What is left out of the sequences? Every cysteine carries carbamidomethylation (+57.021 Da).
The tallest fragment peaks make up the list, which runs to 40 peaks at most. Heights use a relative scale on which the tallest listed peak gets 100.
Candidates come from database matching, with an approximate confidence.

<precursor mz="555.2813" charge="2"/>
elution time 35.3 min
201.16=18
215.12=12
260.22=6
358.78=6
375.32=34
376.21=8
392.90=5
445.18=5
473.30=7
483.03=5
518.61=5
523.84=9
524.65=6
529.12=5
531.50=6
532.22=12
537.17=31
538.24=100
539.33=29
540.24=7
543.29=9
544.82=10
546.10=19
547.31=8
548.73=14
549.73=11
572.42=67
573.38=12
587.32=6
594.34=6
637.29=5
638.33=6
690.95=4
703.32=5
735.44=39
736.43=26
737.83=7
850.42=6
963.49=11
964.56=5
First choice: IMDIVYDLQ
Confidence in the match: firm
Modifications: none
Elemental formula: C50H80N10O16S
Theoretical neutral mass: 1108.5474 Da
Error: +0.5 ppm
Share of listed intensity explained: 59%
Bonds covered: 5 of 8
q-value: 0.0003
Precursor neutral mass: 1108.548 Da
Order not shown by the fragments: I1-I4
Peak assignments: 260.22 [y2] | 375.32 [y3] | 376.21 [y3 iso1] | 473.30 [b4] | 538.24 [y4] | 539.33 [y4 iso1] | 546.10 [p-H2O(2+)] | 572.42 [b5] | 573.38 [b5 iso1] | 637.29 [y5] | 735.44 [b6] | 850.42 [b7] | 963.49 [b8] | 964.56 [b8 iso1]

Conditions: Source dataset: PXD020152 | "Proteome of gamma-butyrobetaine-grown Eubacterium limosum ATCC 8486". Material from Eubacterium limosum was analysed. Sample conditions: strain: ATCC 8486; genome: CP019962.1; material: cells; treatment: gamma-butyrobetaine as growth substrate; dose: 50 mM; medium: defined anaerobic low salt medium. Peptides were generated by digestion with trypsin. The experiment used Orbitrap Fusion as its mass spectrometer. MS2 resolution: low (0.5 m/z tolerance).